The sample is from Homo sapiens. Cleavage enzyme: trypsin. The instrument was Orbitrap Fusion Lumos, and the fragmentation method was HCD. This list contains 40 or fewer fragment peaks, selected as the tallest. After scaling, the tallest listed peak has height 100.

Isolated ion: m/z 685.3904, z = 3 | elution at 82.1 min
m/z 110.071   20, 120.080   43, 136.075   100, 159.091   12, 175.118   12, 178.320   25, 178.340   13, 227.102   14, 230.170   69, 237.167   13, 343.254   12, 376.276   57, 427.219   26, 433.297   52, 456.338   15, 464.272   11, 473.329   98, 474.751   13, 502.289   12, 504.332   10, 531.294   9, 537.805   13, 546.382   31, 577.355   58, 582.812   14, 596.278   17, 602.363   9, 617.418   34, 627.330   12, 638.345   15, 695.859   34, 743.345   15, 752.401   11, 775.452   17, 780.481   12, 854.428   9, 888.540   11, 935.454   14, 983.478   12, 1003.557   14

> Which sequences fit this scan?
[TMT6plex]-YAIPTIDAEAYAIGK[TMT6plex] - high

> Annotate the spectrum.
immonium Y (136.075); tag ion (230.170); y1 (376.276); int. PTID (427.219); y2 (433.297); b2 (464.272); y3 (546.382); b3 (577.355); y4 (617.418); b5 (775.452); y5 (780.481); b6 (888.540); b7 (1003.557)